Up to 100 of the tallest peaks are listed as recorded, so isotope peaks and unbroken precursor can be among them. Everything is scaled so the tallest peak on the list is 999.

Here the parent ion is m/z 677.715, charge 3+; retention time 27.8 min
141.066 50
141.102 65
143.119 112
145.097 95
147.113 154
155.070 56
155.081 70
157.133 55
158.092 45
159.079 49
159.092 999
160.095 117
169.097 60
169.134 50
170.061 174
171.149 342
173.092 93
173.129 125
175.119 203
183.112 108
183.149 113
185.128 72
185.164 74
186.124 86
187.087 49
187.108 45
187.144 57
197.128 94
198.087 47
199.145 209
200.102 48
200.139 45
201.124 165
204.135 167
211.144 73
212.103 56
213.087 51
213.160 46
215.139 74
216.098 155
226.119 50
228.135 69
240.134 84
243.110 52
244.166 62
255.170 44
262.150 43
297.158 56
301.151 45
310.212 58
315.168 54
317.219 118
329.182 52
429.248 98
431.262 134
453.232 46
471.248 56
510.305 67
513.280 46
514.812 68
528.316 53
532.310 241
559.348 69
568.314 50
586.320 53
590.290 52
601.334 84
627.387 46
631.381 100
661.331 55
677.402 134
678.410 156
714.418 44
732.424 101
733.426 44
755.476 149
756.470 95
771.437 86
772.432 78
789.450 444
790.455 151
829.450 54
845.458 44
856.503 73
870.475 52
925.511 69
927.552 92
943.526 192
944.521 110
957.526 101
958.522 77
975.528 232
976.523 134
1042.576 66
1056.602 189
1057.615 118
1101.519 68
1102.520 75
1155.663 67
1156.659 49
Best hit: KGDKVVTASGIWGTVTNLGK (99%)
PTMs: none
Theoretical neutral mass: 2030.1160 Da
Share of listed intensity explained: 61%
Bonds covered: 15 of 19
Species: Nitrospira moscoviensis
Precursor neutral mass: 2030.123 Da
Residues whose order the peaks leave open: K1-G2, T7-G10
Explained peaks:
147.113  y1
204.135  y2
317.219  y3
431.262  y4
532.310  y5
631.381  y6
732.424  y7
789.450  y8
975.528  y9
186.124  b2
301.151  b3
429.248  b4
528.316  b5
627.387  b6
943.526  b10
1056.602  b11
187.108  y2-NH3
714.418  y7-H2O
771.437  y8-H2O
957.526  y9-H2O
169.097  b2-NH3
510.305  b5-H2O
925.511  b10-H2O
145.097  internal TA-CO
155.081  internal TA-H2O
171.149  internal VV-CO
173.092  internal TA
173.129  internal VT-CO
183.112  internal VT-H2O
198.087  internal TN-H2O
199.145  internal VV
200.139  internal NL-CO
201.124  internal VT
216.098  internal TN
228.135  internal NL
297.158  internal VTN-H2O
315.168  internal VTN
329.182  internal TNL
159.092  immonium W
160.095  immonium W isotope
733.426  y7 isotope
790.455  y8 isotope
944.521  b10 isotope
958.522  y9-H2O isotope
1057.615  b11 isotope

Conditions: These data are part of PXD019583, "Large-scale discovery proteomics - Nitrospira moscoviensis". Biological source: Nitrospira moscoviensis. Experimental condition: strain: M-1; genome: NZ_CP011801.1; material: cells; medium: NOB mineral salts medium with nitrite; setting: membrane bioreactor, steady state; extract: membrane protein fraction (DDM solubilised). The protease used was trypsin. The instrument was Q Exactive.